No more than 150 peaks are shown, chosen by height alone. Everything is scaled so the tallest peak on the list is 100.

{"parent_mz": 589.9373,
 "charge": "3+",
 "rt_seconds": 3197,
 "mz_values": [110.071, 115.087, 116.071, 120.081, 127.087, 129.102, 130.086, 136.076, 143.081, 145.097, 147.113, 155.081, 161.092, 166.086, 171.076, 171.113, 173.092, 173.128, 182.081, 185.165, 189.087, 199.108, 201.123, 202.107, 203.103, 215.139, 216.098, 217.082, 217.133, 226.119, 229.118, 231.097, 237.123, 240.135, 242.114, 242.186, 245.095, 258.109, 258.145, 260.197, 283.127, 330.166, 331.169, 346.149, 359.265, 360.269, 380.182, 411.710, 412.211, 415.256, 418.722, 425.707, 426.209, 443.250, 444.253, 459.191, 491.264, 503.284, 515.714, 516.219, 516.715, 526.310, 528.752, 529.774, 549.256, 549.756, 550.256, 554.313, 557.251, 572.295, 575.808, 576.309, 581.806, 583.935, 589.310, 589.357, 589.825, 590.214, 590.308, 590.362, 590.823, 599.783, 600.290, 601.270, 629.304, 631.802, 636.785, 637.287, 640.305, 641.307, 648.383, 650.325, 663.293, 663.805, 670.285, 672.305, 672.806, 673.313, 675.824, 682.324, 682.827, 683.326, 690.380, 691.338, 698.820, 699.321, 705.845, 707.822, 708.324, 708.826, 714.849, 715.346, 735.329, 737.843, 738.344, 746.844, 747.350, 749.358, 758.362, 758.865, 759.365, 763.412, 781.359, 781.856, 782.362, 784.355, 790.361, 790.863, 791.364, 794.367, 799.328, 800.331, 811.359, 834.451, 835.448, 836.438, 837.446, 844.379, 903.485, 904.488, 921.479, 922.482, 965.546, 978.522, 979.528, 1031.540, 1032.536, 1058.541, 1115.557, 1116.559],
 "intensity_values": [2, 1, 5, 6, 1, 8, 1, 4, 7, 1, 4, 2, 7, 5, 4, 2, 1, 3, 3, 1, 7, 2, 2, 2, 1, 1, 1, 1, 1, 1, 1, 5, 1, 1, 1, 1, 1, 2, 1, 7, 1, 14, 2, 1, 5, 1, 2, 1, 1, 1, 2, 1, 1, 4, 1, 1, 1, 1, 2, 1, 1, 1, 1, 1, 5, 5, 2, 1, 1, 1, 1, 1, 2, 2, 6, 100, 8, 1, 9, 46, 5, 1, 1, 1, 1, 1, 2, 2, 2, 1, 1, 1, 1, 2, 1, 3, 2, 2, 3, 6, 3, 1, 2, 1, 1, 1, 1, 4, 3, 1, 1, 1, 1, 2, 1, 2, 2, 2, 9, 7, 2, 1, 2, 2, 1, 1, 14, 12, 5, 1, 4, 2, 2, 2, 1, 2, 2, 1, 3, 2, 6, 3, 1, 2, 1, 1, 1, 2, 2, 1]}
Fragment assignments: 166.086: y1, 237.123: y2, 648.383: y6, 763.412: y7, 834.451: y8, 921.479: y9, 1058.541: y10, 529.774: y10++, 1115.557: y11, 631.802: y12++, 682.324: y13++, 746.844: y14++, 790.361: y15++, 189.087: b2, 650.325: y13-CH4SO++, 714.849: y14-CH4SO++, 737.843: y14-H2O++, 758.362: y15-CH4SO++, 781.359: y15-H2O++, 171.076: b2-H2O, 258.109: b3-H2O, 161.092: a2, 583.935: prec-H2O+++, 110.071: imm(H), 120.081: imm(F), 682.827: y13++ 13C, 683.326: y13++ 13C2, 715.346: y14-CH4SO++ 13C, 738.344: y14-H2O++ 13C, 747.350: y14++ 13C, 758.865: y15-CH4SO++ 13C, 759.365: y15-CH4SO++ 13C2, 781.856: y15-H2O++ 13C, 782.362: y15-H2O++ 13C2, 790.863: y15++ 13C, 791.364: y15++ 13C2, 835.448: y8 13C, 922.482: y9 13C, 1116.559: y11 13C
Call: STSETM(ox)GHSADRLAAAF, 0.99
PTMs: oxidation on M6
Theoretical neutral mass: 1766.7894 Da
Share of listed intensity explained: 26%
Bonds covered: 12 of 16
From protein: Trifunctional enzyme subunit beta, mitochondrial (HADHB, P55084)
Protein positions: 218-234
Species: Homo sapiens
Likely co-fragmented peptide: SQKFPKAEFV (2+, m/z 590.82): 216.098: b2, 491.264: b4, 690.380: y6, 837.446: y7, 965.546: y8

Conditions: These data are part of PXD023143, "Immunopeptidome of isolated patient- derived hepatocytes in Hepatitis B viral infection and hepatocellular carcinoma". The sample comes from Homo sapiens. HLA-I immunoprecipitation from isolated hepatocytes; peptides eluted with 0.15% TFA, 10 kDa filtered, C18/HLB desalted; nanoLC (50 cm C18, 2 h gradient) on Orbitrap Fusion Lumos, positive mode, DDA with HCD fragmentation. Sample details: extract: HLA-I bound peptides (immunoprecipitation). Enzyme: none (no digestion step). These are HCD spectra acquired on Orbitrap Fusion Lumos.